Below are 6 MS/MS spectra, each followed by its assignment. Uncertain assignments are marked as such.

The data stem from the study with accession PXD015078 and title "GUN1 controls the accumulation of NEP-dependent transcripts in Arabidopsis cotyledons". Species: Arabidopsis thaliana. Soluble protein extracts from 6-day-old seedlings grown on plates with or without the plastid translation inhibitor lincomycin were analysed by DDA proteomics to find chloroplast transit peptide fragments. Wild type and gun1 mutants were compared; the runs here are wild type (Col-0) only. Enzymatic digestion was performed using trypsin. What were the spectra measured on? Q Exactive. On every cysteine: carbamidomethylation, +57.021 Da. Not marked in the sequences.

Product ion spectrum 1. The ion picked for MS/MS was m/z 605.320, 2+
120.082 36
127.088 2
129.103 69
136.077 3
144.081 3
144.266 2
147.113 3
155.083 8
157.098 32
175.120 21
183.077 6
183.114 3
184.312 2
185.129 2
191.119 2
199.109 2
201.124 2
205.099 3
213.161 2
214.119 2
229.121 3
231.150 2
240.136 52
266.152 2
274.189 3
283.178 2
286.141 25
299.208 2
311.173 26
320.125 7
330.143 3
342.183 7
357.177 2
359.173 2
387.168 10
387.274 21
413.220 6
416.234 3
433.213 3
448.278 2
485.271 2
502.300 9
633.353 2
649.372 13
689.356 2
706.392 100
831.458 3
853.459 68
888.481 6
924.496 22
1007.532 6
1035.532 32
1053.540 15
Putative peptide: GVT[Formyl]AFGFDLVR
Probability correct: 0.90
Molecular formula: C56H84N14O16
Calculated mass: 1208.6190 Da
Precursor neutral mass: 1208.625 Da
Marked peaks:
120.082 36 imm F
127.088 2 none
129.103 69 a2
136.077 3 none
144.081 3 none
144.266 2 none
147.113 3 none
155.083 8 none
157.098 32 b2
175.120 21 y1
183.077 6 none
183.114 3 none
184.312 2 none
185.129 2 none
191.119 2 none
199.109 2 none
201.124 2 int. VT[Formyl]-CO
205.099 3 int. FG
213.161 2 int. LV
214.119 2 none
229.121 3 int. VT[Formyl]
231.150 2 none
240.136 52 none
266.152 2 none
274.189 3 y2
283.178 2 none
286.141 25 b3
299.208 2 none
311.173 26 none
320.125 7 int. GFD
330.143 3 none
342.183 7 none
357.177 2 b4
359.173 2 none
387.168 10 none
387.274 21 y3
413.220 6 none
416.234 3 none
433.213 3 int. GFDL
448.278 2 none
485.271 2 y4-NH3
502.300 9 y4
633.353 2 none
649.372 13 y5
689.356 2 none
706.392 100 y6
831.458 3 none
853.459 68 y7
888.481 6 none
924.496 22 y8
1007.532 6 a10
1035.532 32 b10
1053.540 15 y9

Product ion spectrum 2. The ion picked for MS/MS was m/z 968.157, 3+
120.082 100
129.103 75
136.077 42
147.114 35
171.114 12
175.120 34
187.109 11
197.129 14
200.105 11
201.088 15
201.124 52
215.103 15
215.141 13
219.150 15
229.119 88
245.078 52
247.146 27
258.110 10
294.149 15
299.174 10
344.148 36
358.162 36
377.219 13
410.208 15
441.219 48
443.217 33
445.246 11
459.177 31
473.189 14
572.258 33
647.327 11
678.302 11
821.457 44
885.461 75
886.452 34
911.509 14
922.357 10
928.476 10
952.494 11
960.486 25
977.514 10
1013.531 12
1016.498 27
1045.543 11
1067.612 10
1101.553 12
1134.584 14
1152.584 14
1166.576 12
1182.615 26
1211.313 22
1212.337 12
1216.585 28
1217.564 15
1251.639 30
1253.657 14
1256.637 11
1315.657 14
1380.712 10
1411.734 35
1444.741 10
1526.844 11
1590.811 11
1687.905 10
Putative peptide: IDVDELQAVAQEFKVEAMPTFVFM[Oxidation]K as its M+1 isotope
Probability correct: 0.95
Molecular formula: C132H205N29O40S2
Calculated mass: 2900.4340 Da
Precursor neutral mass: 2901.449 Da (M+1 peak)
Marked peaks:
120.082 100 imm F
129.103 75 y1-H2O
136.077 42 none
147.114 35 y1
171.114 12 none
175.120 34 none
187.109 11 none
197.129 14 none
200.105 11 none
201.088 15 none
201.124 52 a2
215.103 15 none
215.141 13 none
219.150 15 none
229.119 88 b2
245.078 52 none
247.146 27 none
258.110 10 none
294.149 15 y2
299.174 10 int. QAV
344.148 36 int. VDE
358.162 36 int. DEL
377.219 13 y3-CH4SO
410.208 15 none
441.219 48 y3
443.217 33 b4
445.246 11 int. PTFV
459.177 31 int. DVDE
473.189 14 none
572.258 33 b5
647.327 11 none
678.302 11 none
821.457 44 y7-CH4SO
885.461 75 y7
886.452 34 none
911.509 14 none
922.357 10 none
928.476 10 none
952.494 11 none
960.486 25 none
977.514 10 none
1013.531 12 none
1016.498 27 y8
1045.543 11 none
1067.612 10 none
1101.553 12 none
1134.584 14 none
1152.584 14 y10-CH4SO
1166.576 12 none
1182.615 26 b11
1211.313 22 none
1212.337 12 none
1216.585 28 y10
1217.564 15 none
1251.639 30 none
1253.657 14 none
1256.637 11 none
1315.657 14 y11
1380.712 10 none
1411.734 35 none
1444.741 10 none
1526.844 11 none
1590.811 11 y13
1687.905 10 none

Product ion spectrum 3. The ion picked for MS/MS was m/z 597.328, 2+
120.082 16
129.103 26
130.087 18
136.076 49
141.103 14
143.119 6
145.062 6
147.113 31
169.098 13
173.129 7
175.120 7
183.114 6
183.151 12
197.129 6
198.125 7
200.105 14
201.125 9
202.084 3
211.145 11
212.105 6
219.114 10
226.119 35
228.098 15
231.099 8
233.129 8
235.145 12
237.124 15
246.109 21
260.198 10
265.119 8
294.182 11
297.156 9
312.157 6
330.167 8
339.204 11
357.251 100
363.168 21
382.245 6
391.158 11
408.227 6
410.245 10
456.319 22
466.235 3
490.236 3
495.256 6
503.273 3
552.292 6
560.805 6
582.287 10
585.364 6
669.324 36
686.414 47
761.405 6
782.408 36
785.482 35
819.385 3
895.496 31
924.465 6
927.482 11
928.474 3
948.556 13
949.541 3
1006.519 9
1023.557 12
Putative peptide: APQLLSSSNFK as its M+2 isotope
Probability correct: 0.99
Molecular formula: C53H86N14O17
Calculated mass: 1190.6295 Da
Precursor neutral mass: 1192.641 Da (M+2 peak)
Marked peaks:
120.082 16 imm F
129.103 26 y1-H2O
130.087 18 y1-NH3
136.076 49 none
141.103 14 a2
143.119 6 none
145.062 6 none
147.113 31 y1
169.098 13 b2
173.129 7 none
175.120 7 none
183.114 6 none
183.151 12 none
197.129 6 none
198.125 7 none
200.105 14 none
201.125 9 none
202.084 3 none
211.145 11 none
212.105 6 none
219.114 10 none
226.119 35 none
228.098 15 none
231.099 8 none
233.129 8 none
235.145 12 none
237.124 15 none
246.109 21 none
260.198 10 none
265.119 8 none
294.182 11 y2
297.156 9 b3
312.157 6 none
330.167 8 none
339.204 11 int. PQL
357.251 100 none
363.168 21 none
382.245 6 a4
391.158 11 none
408.227 6 y3
410.245 10 b4
456.319 22 none
466.235 3 none
490.236 3 none
495.256 6 y4
503.273 3 y9-H2O²⁺
552.292 6 y10-NH3²⁺
560.805 6 y10²⁺
582.287 10 y5
585.364 6 none
669.324 36 y6
686.414 47 none
761.405 6 none
782.408 36 y7
785.482 35 none
819.385 3 none
895.496 31 y8
924.465 6 none
927.482 11 none
928.474 3 none
948.556 13 none
949.541 3 none
1006.519 9 y9-NH3
1023.557 12 y9

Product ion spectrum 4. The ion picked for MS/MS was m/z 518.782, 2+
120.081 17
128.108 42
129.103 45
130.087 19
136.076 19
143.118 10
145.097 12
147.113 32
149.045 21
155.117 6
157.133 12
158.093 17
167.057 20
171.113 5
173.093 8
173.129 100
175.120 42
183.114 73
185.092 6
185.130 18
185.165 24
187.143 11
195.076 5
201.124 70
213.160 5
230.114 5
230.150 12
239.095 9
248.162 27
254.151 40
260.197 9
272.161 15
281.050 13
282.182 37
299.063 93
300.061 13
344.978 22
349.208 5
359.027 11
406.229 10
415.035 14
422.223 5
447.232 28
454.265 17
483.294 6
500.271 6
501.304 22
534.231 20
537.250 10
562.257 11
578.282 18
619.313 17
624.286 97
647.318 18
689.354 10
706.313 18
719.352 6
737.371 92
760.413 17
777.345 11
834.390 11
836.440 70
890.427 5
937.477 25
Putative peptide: VTVISS[Formyl]SSTK
Probability correct: 0.65
Next best: VTVISSS[Formyl]STK (0.10); VTVISSSS[Formyl]TK (0.10); VTVIS[Formyl]SSSTK (0.05)
The peaks do not settle the modification site.
Precursor neutral mass: 1035.549 Da
Marked peaks for the first candidate:
120.081 17 none
128.108 42 none
129.103 45 y1-H2O
130.087 19 y1-NH3
136.076 19 none
143.118 10 none
145.097 12 none
147.113 32 y1
149.045 21 none
155.117 6 none
157.133 12 none
158.093 17 none
167.057 20 none
171.113 5 none
173.093 8 none
173.129 100 a2
175.120 42 none
183.114 73 b2-H2O
185.092 6 none
185.130 18 none
185.165 24 int. VI-CO
187.143 11 none
195.076 5 none
201.124 70 b2
213.160 5 int. VI
230.114 5 none
230.150 12 y2-H2O
239.095 9 none
248.162 27 y2
254.151 40 none
260.197 9 none
272.161 15 none
281.050 13 none
282.182 37 b3-H2O
299.063 93 none
300.061 13 none
344.978 22 none
349.208 5 none
359.027 11 none
406.229 10 none
415.035 14 none
422.223 5 y4
447.232 28 none
454.265 17 none
483.294 6 none
500.271 6 none
501.304 22 none
534.231 20 none
537.250 10 y5
562.257 11 none
578.282 18 none
619.313 17 none
624.286 97 y6
647.318 18 none
689.354 10 none
706.313 18 none
719.352 6 y7-H2O
737.371 92 y7
760.413 17 none
777.345 11 none
834.390 11 none
836.440 70 y8
890.427 5 none
937.477 25 y9

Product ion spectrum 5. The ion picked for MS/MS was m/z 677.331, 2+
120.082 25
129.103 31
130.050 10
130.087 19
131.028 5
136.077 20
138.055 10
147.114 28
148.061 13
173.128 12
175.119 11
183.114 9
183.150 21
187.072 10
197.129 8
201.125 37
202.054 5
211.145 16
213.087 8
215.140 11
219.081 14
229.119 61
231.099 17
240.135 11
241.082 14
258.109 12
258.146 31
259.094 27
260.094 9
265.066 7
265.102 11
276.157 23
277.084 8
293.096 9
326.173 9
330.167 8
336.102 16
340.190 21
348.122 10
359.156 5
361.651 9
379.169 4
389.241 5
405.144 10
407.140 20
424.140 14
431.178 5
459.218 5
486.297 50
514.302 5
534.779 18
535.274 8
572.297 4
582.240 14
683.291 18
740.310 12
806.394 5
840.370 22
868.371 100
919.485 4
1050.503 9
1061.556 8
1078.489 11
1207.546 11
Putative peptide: none found
Precursor neutral mass: 1352.647 Da

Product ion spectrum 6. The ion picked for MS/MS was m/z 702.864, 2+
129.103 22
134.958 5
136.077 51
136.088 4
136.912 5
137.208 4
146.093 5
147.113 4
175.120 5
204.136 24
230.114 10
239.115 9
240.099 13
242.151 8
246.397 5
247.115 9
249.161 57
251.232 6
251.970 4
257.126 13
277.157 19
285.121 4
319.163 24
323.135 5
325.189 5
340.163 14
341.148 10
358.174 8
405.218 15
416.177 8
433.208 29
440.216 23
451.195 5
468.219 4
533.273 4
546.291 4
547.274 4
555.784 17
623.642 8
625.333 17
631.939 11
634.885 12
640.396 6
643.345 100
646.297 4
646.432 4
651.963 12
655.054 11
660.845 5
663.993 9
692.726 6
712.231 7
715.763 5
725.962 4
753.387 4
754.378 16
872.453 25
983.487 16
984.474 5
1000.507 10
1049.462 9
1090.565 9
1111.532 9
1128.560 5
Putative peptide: YLQQTQPLNN[Deamidated]GK
Probability correct: 0.99
Molecular formula: C61H97N17O21
Calculated mass: 1403.7045 Da
Precursor neutral mass: 1403.713 Da
Marked peaks:
129.103 22 y1-H2O
134.958 5 none
136.077 51 imm Y
136.088 4 none
136.912 5 none
137.208 4 none
146.093 5 none
147.113 4 y1
175.120 5 none
204.136 24 y2
230.114 10 int. QT
239.115 9 none
240.099 13 none
242.151 8 int. LQ
246.397 5 none
247.115 9 none
249.161 57 a2
251.232 6 none
251.970 4 none
257.126 13 int. QQ
277.157 19 b2
285.121 4 none
319.163 24 y3
323.135 5 none
325.189 5 int. PLN
340.163 14 int. QQT-H2O
341.148 10 none
358.174 8 int. QQT
405.218 15 b3
416.177 8 y4-NH3
433.208 29 y4
440.216 23 int. PLNN[Deamidated]
451.195 5 none
468.219 4 none
533.273 4 b4
546.291 4 y5
547.274 4 none
555.784 17 y10-H2O²⁺
623.642 8 none
625.333 17 none
631.939 11 none
634.885 12 none
640.396 6 none
643.345 100 y6
646.297 4 none
646.432 4 none
651.963 12 none
655.054 11 none
660.845 5 none
663.993 9 none
692.726 6 none
712.231 7 none
715.763 5 none
725.962 4 none
753.387 4 none
754.378 16 y7-NH3
872.453 25 y8
983.487 16 y9-NH3
984.474 5 none
1000.507 10 y9
1049.462 9 none
1090.565 9 none
1111.532 9 y10-NH3
1128.560 5 y10